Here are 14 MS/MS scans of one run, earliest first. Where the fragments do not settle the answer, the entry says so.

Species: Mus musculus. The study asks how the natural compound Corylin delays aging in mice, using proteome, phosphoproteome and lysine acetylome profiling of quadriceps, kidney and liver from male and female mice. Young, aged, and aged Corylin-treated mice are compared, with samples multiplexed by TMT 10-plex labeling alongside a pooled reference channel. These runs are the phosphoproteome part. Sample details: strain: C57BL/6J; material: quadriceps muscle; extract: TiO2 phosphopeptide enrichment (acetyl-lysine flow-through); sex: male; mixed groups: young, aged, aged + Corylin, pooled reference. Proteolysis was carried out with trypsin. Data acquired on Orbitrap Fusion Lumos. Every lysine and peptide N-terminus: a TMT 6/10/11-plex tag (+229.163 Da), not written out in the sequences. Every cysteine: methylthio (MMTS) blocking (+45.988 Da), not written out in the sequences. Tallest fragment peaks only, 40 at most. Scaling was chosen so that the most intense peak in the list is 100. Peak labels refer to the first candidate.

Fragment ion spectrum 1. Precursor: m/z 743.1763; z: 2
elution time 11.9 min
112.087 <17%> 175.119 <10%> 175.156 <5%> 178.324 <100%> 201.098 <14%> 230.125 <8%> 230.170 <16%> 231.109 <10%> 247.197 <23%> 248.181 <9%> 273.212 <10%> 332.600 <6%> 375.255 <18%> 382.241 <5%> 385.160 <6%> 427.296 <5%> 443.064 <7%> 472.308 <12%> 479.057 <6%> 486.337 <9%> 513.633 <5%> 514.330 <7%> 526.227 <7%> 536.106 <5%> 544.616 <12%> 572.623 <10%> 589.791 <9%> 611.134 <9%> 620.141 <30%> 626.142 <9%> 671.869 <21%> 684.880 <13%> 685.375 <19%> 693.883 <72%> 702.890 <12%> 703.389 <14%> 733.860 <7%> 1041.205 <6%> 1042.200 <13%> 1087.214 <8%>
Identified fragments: no assignments
Proposed sequence: no peptide assigned
Neutral mass: 1484.338 Da

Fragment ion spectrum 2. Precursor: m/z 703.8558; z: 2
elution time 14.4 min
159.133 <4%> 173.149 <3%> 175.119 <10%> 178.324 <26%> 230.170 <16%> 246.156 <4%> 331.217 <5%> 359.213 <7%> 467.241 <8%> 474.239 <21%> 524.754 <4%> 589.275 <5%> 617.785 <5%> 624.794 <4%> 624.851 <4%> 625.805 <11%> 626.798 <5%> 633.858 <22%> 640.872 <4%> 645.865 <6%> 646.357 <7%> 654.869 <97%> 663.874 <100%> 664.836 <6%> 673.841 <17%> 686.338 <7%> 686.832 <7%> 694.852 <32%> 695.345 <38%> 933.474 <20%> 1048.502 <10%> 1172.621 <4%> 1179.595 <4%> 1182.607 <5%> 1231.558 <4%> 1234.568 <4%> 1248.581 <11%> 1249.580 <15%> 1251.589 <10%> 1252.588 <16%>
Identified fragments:
654.869	parent-H3PO4++
695.345	parent-NH3++
694.852	parent-H2O++
474.239	b2
933.474	y5
230.170	cleaved tag
175.119	y1
1048.502	y6
467.241	y5++
359.213	b1
331.217	a1
524.754	y6++
246.156	y2
Proposed sequence: EDSY(+79.97)KAR (40%)
Neutral mass: 1405.697 Da

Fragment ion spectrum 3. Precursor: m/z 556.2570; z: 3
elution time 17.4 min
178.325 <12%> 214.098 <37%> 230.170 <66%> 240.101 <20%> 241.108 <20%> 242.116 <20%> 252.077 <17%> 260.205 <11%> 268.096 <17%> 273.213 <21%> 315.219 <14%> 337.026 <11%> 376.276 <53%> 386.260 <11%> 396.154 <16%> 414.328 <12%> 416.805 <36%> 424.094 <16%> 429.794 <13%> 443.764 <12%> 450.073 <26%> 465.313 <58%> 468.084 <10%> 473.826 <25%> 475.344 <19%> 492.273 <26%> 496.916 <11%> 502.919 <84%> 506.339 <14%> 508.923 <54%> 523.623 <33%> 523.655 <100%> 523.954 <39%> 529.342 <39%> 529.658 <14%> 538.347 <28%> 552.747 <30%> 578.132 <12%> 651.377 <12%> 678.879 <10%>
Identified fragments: no assignments
Proposed sequence: not identified
Neutral mass: 1665.749 Da

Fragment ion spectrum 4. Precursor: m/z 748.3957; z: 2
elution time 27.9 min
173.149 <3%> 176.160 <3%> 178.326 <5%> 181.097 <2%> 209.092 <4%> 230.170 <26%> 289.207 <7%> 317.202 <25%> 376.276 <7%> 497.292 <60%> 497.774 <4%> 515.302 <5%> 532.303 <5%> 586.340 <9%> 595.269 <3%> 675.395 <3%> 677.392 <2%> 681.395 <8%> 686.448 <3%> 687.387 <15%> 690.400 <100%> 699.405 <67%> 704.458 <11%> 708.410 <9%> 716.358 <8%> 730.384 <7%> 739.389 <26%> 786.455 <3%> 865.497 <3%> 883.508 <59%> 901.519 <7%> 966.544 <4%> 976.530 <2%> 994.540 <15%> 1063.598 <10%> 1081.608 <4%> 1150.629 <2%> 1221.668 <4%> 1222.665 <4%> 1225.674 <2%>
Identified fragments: no assignments
Proposed sequence: not identified
Neutral mass: 1494.777 Da

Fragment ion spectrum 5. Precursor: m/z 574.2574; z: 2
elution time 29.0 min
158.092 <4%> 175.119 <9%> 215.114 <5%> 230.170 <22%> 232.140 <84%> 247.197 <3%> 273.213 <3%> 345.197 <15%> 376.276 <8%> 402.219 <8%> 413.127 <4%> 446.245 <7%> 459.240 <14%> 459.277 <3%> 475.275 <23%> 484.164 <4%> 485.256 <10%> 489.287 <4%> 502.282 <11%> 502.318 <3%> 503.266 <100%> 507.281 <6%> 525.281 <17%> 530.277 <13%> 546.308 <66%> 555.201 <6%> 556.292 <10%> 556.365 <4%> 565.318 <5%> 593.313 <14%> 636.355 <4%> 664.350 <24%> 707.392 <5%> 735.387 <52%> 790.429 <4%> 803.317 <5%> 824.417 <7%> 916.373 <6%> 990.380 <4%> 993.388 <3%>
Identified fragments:
503.266	y4
230.170	cleaved tag
345.197	b1
485.256	y4-H2O
175.119	y1
402.219	b2
446.245	y3
803.317	y6
158.092	y1-NH3
Proposed sequence: DGY(+79.97)GRDR (55%)
Neutral mass: 1146.500 Da

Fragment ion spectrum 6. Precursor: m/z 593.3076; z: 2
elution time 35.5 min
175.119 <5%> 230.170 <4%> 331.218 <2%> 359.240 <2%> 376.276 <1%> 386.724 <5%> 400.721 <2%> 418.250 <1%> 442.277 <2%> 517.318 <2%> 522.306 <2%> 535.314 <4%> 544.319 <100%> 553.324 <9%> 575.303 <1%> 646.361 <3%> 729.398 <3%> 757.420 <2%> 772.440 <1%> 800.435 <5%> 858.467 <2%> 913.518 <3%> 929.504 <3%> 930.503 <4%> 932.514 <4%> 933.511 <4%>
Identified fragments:
544.319	parent-H3PO4++
175.119	y1
800.435	b6-H3PO4
230.170	cleaved tag
729.398	b5-H3PO4
646.361	b4
913.518	b7-H3PO4
757.420	y7-H3PO4
359.240	y3
442.277	y4-H3PO4
331.218	b1
517.318	b3
418.250	b2
Proposed sequence: TSVET(+79.97)ALR (98%)
Cleavages seen: 6 of 7 | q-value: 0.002 | Neutral mass: 1184.601 Da

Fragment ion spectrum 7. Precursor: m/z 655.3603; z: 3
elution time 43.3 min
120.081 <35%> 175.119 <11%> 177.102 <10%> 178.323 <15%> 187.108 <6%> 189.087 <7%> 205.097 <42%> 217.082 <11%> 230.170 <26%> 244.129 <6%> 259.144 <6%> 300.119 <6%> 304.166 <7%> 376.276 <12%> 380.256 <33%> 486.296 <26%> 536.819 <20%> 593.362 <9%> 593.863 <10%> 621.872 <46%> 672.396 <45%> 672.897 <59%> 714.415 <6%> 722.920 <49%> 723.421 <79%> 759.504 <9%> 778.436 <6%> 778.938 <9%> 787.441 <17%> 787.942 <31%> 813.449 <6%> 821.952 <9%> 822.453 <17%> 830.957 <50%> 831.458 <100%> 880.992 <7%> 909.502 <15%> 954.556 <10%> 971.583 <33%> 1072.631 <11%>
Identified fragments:
672.897	b9++ iso1
621.872	b8++
672.396	b9++
971.583	b5
486.296	b5++
230.170	cleaved tag
536.819	b6++
1072.631	b6
175.119	y1
593.863	b7++ iso1
954.556	b5-NH3
593.362	b7++
Proposed sequence: TDPAKTLGTSLCPR (45%)
Neutral mass: 1963.059 Da

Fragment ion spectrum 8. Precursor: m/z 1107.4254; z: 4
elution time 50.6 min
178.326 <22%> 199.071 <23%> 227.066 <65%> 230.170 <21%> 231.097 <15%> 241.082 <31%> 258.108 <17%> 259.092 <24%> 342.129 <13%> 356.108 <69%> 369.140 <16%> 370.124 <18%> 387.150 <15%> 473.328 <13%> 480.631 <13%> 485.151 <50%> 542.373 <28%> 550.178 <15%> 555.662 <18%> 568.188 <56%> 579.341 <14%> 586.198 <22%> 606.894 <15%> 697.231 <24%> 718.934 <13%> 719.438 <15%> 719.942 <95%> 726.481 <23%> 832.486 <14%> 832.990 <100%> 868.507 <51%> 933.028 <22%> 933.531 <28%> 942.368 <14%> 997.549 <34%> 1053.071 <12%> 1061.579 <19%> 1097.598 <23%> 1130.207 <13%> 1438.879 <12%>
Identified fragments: no assignments
Proposed sequence: unassigned
Neutral mass: 4425.672 Da

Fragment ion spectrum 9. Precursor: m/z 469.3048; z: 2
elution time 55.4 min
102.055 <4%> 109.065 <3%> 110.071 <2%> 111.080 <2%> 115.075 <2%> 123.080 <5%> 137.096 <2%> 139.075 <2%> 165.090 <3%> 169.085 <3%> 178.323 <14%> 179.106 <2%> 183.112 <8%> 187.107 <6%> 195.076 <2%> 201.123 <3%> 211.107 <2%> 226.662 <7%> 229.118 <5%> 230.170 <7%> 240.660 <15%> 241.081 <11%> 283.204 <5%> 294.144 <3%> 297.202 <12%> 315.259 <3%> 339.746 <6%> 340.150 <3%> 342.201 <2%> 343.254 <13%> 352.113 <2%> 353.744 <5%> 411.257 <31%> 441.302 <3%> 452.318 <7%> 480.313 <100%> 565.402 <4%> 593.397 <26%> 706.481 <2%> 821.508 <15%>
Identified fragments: no assignments
Proposed sequence: not identified
Neutral mass: 936.595 Da

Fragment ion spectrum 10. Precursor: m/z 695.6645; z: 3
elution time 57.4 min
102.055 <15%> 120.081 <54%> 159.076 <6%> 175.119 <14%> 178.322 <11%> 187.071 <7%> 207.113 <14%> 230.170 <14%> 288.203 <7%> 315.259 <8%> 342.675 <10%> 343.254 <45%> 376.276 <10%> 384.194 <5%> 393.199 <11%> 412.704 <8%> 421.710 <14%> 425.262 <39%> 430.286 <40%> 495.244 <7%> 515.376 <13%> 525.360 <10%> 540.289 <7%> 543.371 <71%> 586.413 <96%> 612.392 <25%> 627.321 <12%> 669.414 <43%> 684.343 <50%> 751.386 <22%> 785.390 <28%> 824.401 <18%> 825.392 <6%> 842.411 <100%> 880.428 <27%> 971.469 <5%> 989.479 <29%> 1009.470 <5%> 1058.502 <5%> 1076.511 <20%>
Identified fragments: no assignments
Proposed sequence: unknown
Neutral mass: 2083.972 Da

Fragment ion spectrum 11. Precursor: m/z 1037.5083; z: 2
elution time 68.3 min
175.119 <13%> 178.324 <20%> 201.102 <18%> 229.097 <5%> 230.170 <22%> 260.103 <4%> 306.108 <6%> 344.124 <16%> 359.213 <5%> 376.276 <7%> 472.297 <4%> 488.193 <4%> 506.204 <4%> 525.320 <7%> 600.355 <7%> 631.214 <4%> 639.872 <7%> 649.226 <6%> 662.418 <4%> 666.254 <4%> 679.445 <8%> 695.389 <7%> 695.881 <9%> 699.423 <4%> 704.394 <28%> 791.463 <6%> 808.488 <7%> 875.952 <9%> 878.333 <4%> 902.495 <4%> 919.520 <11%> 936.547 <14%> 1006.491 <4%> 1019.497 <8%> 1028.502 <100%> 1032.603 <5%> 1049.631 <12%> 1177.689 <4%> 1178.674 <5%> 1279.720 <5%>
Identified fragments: no assignments
Proposed sequence: not identified
Neutral mass: 2073.002 Da

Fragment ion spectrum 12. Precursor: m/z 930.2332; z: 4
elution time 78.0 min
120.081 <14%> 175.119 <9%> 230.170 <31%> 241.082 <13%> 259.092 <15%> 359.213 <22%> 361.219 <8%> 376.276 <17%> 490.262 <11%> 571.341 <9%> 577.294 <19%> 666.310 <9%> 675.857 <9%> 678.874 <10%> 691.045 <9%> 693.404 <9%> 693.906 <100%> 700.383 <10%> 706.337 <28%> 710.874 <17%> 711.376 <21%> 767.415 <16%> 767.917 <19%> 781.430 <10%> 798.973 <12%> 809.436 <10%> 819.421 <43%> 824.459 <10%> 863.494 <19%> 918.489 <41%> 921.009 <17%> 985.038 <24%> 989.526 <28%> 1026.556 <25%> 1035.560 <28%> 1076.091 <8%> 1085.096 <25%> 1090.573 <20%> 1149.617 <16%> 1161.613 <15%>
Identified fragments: no assignments
Proposed sequence: no peptide assigned
Neutral mass: 3716.904 Da

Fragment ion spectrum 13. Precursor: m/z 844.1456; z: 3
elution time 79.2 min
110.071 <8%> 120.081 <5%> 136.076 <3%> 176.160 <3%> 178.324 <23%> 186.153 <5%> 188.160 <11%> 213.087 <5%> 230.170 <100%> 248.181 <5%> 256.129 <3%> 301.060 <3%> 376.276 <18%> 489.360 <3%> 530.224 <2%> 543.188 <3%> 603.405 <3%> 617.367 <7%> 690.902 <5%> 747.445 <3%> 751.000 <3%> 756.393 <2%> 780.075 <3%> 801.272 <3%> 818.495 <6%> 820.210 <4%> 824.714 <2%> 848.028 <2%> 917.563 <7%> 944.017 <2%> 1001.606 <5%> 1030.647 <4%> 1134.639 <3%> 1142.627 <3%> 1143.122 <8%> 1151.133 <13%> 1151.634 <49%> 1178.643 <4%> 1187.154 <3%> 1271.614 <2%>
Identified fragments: no assignments
Proposed sequence: no reliable match
Neutral mass: 2529.415 Da

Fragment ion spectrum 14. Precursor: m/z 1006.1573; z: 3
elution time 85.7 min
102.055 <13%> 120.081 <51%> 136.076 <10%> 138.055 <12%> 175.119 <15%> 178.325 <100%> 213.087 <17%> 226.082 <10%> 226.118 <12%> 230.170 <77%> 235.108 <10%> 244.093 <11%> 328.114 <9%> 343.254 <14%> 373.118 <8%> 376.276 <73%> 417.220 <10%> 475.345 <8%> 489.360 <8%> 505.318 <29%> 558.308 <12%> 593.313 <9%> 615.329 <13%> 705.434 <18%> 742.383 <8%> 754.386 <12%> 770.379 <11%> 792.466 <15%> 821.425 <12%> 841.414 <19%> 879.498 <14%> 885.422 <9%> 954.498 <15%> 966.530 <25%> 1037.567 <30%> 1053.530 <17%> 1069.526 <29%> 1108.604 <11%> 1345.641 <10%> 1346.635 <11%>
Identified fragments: no assignments
Proposed sequence: no peptide assigned
Neutral mass: 3015.450 Da